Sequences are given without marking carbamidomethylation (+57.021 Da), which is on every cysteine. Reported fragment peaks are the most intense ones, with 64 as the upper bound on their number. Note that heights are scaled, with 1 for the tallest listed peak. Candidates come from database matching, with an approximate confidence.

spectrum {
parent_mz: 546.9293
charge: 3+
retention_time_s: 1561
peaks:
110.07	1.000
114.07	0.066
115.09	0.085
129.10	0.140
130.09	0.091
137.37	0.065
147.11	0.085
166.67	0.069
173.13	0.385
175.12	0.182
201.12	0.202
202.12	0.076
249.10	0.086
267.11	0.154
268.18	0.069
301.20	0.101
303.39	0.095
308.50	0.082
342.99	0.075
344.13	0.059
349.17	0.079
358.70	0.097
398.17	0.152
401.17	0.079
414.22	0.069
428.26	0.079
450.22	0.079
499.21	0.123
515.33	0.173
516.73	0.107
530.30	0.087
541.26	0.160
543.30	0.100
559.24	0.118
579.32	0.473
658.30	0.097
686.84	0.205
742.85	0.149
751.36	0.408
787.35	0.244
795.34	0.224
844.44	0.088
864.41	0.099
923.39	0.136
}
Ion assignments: 110.07 -> imm. H; 173.13 -> IS-CO internal; 175.12 -> y1; 201.12 -> IS internal; 202.12 -> IS internal isotope; 249.10 -> b2-H2O; 267.11 -> b2; 358.70 -> y6++; 398.17 -> b6++; 559.24 -> b9++; 579.32 -> y5; 686.84 -> y11++; 742.85 -> y12-NH3++; 751.36 -> y12++; 795.34 -> b6; 844.44 -> y7; 923.39 -> b7
Sequence: HEERQDQHGFISR
Certainty: secure, 99%
Formula: C68H103N25O23 | Theoretical neutral mass: 1637.7659 Da | Matched intensity: 61% | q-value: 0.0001 | Residues whose order the peaks leave open: E3-D6, F10-S12

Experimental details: The proteins had been digested by trypsin. Peptides were fragmented with HCD and the spectra were recorded on Q Exactive.